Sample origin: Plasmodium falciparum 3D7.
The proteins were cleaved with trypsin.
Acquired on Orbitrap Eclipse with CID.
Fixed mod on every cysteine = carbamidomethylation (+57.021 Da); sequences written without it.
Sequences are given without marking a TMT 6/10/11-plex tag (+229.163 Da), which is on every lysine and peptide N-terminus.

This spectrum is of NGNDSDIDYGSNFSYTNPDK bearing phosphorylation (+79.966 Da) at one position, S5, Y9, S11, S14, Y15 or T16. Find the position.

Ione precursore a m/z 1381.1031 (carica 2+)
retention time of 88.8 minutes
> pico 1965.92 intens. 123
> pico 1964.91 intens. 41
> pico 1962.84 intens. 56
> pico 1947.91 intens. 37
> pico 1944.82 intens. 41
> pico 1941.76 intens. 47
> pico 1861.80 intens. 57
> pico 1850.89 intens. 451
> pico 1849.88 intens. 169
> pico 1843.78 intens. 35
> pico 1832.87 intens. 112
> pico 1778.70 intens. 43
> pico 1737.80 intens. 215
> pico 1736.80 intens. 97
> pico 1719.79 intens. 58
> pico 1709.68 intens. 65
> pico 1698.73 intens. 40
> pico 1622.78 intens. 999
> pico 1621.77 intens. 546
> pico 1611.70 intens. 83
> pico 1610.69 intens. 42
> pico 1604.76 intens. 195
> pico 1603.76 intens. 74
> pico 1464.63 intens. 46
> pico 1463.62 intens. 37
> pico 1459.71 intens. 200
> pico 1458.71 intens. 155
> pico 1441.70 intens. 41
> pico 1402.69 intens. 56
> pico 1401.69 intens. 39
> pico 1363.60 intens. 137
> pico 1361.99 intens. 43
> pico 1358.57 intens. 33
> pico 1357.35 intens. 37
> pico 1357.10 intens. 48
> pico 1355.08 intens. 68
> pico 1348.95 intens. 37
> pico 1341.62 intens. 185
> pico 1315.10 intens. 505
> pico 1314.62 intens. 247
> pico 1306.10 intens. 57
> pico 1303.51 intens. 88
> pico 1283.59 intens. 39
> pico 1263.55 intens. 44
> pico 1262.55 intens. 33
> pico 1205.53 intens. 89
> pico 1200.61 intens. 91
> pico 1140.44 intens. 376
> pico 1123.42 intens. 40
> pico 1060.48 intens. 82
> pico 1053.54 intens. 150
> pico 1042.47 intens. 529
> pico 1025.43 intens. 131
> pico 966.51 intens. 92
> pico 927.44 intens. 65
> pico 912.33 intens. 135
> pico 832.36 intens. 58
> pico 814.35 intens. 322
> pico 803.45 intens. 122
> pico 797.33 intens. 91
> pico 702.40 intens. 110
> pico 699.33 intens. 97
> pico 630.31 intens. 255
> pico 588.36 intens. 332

Agreement with b8 at 1140.44, y12 at 1621.77 and y14 at 1849.88 is found for S5 but not for Y9. Putting the modification on S5 matches b8 at 1140.44, y12 at 1621.77 and y14 at 1849.88; putting it on S11 does not. Modification at S5 explains b8 at 1140.44, y12 at 1621.77 and y14 at 1849.88; modification at S14 does not. Site = S5; peptide = NGNDS[Phospho]DIDYGSNFSYTNPDK.

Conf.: 99%
Interpreted peaks: y3 (588.36); b4 (630.31); b5-98 (699.33); y4 (702.40); y5 (803.45); b6-98 (814.35); b6 (912.33); b7-98 (927.44); y6 (966.51); b8-98 (1042.47); y7 (1053.54); b8-17 (1123.42); b8 (1140.44); y8 (1200.61); b9-98 (1205.53); b10-98 (1262.55); b10-98 M+1 (1263.55); b9 (1303.51); y10 (1401.69); y10 M+1 (1402.69); y11 (1458.71); y11 M+1 (1459.71); b12-98 (1463.62); b12-98 M+1 (1464.63); y12-18 (1603.76); b13-98 (1610.69); y12 (1621.77); y12 M+1 (1622.78); y13 (1736.80); y14 (1849.88); y15 (1964.91)